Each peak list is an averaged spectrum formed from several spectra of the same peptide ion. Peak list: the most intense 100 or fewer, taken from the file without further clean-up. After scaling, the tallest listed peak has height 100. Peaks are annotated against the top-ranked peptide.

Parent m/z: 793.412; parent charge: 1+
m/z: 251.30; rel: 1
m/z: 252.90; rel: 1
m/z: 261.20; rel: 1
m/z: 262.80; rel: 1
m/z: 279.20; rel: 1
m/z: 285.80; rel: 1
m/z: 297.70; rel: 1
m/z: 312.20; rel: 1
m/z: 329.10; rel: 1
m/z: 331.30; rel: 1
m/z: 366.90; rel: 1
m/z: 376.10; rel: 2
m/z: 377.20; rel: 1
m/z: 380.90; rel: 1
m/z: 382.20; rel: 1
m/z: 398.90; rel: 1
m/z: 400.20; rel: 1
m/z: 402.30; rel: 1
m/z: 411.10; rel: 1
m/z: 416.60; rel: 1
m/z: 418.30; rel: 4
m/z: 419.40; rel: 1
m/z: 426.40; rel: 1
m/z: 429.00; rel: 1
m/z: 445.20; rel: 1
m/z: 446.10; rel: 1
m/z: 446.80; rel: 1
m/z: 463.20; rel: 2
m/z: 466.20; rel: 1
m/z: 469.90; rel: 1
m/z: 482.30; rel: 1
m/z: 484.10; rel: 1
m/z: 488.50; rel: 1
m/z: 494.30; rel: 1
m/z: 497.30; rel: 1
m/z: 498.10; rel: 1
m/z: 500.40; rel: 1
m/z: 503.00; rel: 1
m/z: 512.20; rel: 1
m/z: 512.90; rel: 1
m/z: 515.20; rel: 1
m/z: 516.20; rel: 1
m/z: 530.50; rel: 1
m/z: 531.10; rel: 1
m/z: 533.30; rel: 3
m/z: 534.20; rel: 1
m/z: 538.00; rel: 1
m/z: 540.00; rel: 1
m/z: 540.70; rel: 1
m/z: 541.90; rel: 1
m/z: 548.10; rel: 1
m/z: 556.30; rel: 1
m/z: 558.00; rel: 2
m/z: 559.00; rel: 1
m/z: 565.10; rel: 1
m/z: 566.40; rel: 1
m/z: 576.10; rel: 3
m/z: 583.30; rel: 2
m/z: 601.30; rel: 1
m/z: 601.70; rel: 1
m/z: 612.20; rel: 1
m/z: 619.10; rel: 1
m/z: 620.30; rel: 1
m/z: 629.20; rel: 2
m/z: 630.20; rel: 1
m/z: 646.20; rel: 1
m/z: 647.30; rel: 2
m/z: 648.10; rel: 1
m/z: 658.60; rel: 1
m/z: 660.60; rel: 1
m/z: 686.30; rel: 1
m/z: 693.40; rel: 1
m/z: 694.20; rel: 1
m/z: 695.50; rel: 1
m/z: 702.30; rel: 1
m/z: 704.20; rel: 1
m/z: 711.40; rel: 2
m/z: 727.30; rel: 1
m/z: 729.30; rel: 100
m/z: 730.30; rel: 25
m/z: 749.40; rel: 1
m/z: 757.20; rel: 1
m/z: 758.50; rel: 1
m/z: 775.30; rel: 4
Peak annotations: y4+ at 418.30; y5+ +D at 533.30; y4+ isotope at 419.40; y5+ isotope at 534.20
Best hit: LM[Oxidation]DSIAK (fairly confident)
Chemical formula: C33H60N8O12S
Bond coverage: 2 of 6
Source protein: Sec translocon accessory complex subunit YajC (yajC, P0ADZ7)
Organism: Escherichia coli
Stretches of unproven order: L1-M2, S4-K7

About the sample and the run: The biological material was derived from Escherichia coli. Fragmentation: CID. The fragment scans are low resolution (about ±0.5 m/z).